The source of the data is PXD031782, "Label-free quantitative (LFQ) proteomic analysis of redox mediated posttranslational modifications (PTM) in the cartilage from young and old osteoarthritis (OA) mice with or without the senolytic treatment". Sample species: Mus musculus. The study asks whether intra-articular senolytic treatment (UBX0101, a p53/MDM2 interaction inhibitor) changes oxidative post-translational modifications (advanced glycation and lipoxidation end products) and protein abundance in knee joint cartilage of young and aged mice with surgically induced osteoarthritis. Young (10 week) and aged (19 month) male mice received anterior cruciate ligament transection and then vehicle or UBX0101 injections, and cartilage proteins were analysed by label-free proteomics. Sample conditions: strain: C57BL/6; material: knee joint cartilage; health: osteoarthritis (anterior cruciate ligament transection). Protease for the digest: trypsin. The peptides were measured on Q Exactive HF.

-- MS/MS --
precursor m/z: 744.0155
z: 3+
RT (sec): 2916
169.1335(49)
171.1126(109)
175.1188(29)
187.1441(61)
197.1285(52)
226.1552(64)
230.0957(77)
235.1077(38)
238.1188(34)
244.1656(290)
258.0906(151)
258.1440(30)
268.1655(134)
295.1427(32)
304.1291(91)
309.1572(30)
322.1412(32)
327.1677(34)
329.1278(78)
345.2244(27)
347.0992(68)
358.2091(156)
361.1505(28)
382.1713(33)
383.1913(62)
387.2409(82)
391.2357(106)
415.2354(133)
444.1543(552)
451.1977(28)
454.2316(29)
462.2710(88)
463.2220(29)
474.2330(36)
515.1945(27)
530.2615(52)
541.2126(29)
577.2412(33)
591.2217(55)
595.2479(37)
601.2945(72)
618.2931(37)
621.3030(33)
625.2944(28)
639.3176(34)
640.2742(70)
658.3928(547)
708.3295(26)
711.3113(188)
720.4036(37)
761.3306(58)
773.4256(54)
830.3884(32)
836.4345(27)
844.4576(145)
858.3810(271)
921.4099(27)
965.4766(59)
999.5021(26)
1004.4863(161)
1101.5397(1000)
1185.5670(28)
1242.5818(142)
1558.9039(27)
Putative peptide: AVSSFFSGSC[Carbamidomethyl]VPC[Carbamidomethyl]ADPVAFPK
Reliability: 99%
Next best: none in contention
Modified residues: carbamidomethylation on C10 and carbamidomethylation on C13
Calculated monoisotopic mass: 2229.0235 Da
Precursor error: +0.5 ppm
Explained intensity: 70%
Cleavages seen: 11 of 20
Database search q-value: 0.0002
Observed mass: 2229.025 Da
Residues whose order the peaks leave open: A1-V2, S4-F6, S7-V11, P16-V17, P20-K21
Interpreted peaks:
* 244.1656 = y2
* 391.2357 = y3
* 462.2710 = y4
* 658.3928 = y6
* 773.4256 = y7
* 844.4576 = y8
* 1004.4863 = y9
* 1101.5397 = y10
* 171.1126 = b2
* 258.1440 = b3
* 639.3176 = b6
* 226.1552 = y2-18
* 327.1677 = b4-18
* 474.2330 = b5-18
* 621.3030 = b6-18
* 708.3295 = b7-18
* 169.1335 = internal VP-28
* 197.1285 = internal VP
* 230.0957 = internal PC[Carbamidomethyl]-28
* 235.1077 = internal SF
* 258.0906 = internal PC[Carbamidomethyl]
* 268.1655 = internal PVA
* 295.1427 = internal FF
* 304.1291 = internal SSF-18
* 322.1412 = internal SSF
* 329.1278 = internal PC[Carbamidomethyl]A
* 347.0992 = internal C[Carbamidomethyl]AD
* 383.1913 = internal ADPV
* 415.2354 = internal PVAF
* 444.1543 = internal PC[Carbamidomethyl]AD
* 640.2742 = internal PC[Carbamidomethyl]ADPV